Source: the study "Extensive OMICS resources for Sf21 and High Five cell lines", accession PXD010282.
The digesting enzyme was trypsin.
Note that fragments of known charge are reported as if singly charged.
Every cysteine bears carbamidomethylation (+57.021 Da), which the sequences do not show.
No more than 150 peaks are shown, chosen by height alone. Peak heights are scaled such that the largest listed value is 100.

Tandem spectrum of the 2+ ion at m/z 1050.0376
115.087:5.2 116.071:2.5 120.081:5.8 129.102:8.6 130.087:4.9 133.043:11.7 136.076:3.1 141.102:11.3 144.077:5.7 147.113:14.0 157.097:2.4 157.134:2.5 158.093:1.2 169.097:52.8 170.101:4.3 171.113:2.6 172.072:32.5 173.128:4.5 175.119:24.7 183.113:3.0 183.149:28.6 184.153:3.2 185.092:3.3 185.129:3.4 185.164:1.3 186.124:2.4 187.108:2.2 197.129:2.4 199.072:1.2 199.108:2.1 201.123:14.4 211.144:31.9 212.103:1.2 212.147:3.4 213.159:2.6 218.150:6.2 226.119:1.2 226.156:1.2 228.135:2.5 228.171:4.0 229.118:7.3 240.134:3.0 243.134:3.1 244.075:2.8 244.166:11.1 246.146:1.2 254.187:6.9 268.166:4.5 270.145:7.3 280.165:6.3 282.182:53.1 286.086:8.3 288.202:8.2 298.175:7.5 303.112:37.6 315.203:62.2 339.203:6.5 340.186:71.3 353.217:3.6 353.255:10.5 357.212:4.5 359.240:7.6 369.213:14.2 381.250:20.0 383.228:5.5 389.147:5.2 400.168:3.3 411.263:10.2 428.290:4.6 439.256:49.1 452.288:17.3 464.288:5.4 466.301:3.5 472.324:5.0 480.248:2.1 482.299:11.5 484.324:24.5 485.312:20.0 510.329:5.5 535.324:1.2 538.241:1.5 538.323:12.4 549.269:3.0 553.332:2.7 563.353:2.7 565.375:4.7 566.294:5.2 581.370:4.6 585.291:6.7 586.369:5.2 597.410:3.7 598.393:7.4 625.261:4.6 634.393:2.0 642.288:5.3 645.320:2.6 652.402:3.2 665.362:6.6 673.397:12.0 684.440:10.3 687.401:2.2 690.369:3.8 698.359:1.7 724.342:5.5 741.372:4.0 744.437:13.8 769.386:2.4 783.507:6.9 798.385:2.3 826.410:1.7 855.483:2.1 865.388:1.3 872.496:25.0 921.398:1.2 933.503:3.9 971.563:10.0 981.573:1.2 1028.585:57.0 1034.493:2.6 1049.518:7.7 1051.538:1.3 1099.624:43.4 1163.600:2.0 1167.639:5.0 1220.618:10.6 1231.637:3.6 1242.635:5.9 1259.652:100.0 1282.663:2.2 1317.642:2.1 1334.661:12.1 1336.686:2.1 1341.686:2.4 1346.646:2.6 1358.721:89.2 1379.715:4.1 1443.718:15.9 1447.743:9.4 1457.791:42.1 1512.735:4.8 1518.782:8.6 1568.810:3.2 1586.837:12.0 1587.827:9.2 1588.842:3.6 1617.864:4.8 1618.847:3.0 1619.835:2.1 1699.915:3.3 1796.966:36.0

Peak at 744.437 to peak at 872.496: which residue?
It works out to 128.059, which fits glutamine (Q) (residue mass 128.059).

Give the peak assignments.
1259.652 [y12], 1358.721 [y13], 340.186 [internal PLE], 1028.585 [y10], 439.256 [internal PLEV], 1099.624 [y11], 1457.791 [y14], 303.112 [b3], 1796.966 [y17], 172.072 [b2], 211.144 [internal PL], 183.149 [internal PL-CO], 872.496 [y8], 175.119 [y1], 201.123 [internal EV-CO], 744.437 [y7], 538.323 [internal PLEVV], 1586.837 [y15], 673.397 [y6], 133.043 [imm C(cam)], 971.563 [y9], 1587.827 [y15 iso1], 129.102 [internal GV-CO], 286.086 [b3-NH3], 288.202 [y2], 359.240 [y3], 229.118 [internal EV], 1242.635 [y12-NH3], 144.077 [a2], 642.288 [b6], 586.369 [y5], 472.324 [y4], 625.261 [b6-NH3], 1588.842 [y15 iso2], 212.147 [internal PL iso1], 185.129 [internal LA], 400.168 [b4], 1699.915 [y16], 1568.810 [y15-H2O], 184.153 [internal PL-CO iso1], 243.134 [internal LE], 228.135 [internal VQ], 157.134 [internal LA-CO], 157.097 [internal GV], 1341.686 [y13-NH3], 698.359 [internal PLEVVC], 158.093 [y1-NH3]

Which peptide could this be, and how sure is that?
NGMPLEVVCAGVQASNLALR (confidence 0.99)

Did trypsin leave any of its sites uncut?
There are none.